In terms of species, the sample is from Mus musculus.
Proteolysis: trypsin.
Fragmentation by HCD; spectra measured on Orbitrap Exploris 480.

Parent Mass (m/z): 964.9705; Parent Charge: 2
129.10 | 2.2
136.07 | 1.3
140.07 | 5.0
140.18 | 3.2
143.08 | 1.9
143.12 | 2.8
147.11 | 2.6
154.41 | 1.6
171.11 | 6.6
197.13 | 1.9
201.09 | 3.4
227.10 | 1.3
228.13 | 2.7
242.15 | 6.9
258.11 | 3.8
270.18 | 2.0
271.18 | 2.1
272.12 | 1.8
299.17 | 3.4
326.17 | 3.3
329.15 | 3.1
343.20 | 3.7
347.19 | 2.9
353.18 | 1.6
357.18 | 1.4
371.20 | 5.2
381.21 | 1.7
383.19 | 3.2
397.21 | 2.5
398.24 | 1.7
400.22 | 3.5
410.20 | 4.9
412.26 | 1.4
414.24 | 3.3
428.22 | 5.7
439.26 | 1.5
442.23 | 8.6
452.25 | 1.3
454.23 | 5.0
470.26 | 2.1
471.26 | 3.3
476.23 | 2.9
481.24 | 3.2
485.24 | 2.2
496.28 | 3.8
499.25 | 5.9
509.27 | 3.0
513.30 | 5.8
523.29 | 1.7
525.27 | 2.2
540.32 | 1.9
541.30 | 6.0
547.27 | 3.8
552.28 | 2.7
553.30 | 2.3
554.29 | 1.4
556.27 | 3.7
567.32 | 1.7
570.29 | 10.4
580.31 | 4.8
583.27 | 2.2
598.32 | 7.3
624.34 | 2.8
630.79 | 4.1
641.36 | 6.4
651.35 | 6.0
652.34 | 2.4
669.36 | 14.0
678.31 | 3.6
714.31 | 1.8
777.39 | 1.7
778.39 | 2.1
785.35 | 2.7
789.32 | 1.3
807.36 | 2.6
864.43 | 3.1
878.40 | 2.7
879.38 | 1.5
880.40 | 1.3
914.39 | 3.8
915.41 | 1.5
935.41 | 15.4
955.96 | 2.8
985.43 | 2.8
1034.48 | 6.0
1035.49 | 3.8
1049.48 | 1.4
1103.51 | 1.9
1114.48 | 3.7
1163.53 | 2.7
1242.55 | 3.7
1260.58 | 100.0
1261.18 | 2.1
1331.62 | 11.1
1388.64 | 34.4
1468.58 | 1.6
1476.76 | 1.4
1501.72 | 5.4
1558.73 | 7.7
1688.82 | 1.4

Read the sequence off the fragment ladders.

Precursor: m/z 964.9705; charge: 2+; neutral mass: 1927.926 Da.

y series | from C-terminus | start H2O + H+ (19.018):
y1 147.11: +128.09 = K
y3 347.19: +200.08 = maybe A + E; order not shown
y4 476.23: +129.04 = E
y5 547.27: +71.04 = A
y6 678.31: +131.04 = M
y7 807.36: +129.05 = E
y8 878.40: +71.04 = A
y9 935.41: +57.01 = G
y10 1034.48: +99.07 = V
y11 1163.53: +129.05 = E
y12 1260.58: +97.05 = P
y13 1331.62: +71.04 = A
y14 1388.64: +57.02 = G
y15 1501.72: +113.08 = L/I
y16 1558.73: +57.01 = G
Final y -> MH+: 370.20 = a gap (residues unknown)

Stepping through the b ions from the N-terminus, beginning from a proton (1.007):
b2 171.11: +170.10 = maybe A + V, or G + L/I; order not shown
b3 242.15: +71.04 = A
b4 371.20: +129.05 = E
b5 428.22: +57.02 = G
b6 541.30: +113.08 = L/I
b7 598.32: +57.02 = G
b8 669.36: +71.04 = A

From these steps alone: {170.10}AEGLGAPEVGAEMAE{200.08}K. I and L are not distinguished.

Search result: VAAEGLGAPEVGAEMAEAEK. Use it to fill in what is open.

170.10 Da is VA, whose residues add up to 170.106.
200.08 Da is AE, whose residues add up to 200.080.
The whole peptide comes to 1927.920 Da, against 1927.926 measured.

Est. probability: 0.99
Marked peaks: 147.11 [y1]; 347.19 [y3]; 476.23 [y4]; 547.27 [y5]; 678.31 [y6]; 807.36 [y7]; 878.40 [y8]; 935.41 [y9]; 1034.48 [y10]; 1163.53 [y11]; 1260.58 [y12]; 630.79 [y12(2+)]; 1331.62 [y13]; 1388.64 [y14]; 1501.72 [y15]; 1558.73 [y16]; 171.11 [b2]; 242.15 [b3]; 371.20 [b4]; 428.22 [b5]; 541.30 [b6]; 598.32 [b7]; 669.36 [b8]; 129.10 [y1-18]; 1242.55 [y12-18]; 353.18 [b4-18]; 410.20 [b5-18]; 523.29 [b6-18]; 580.31 [b7-18]; 651.35 [b8-18]; 143.12 [a2]; 343.20 [a4]; 400.22 [a5]; 513.30 [a6]; 641.36 [a8]; 955.96 [p-18(2+)]; 143.08 [int AA]; 201.09 [int AE]; 227.10 [int PE]; 228.13 [int GLG]; 258.11 [int AEG]; 272.12 [int AAE]; 299.17 [int GLGA]; 326.17 [int PEV]; 329.15 [int AAEG]; 357.18 [int EGLG]; 383.19 [int PEVG]; 454.23 [int PEVGA]; 583.27 [int PEVGAE]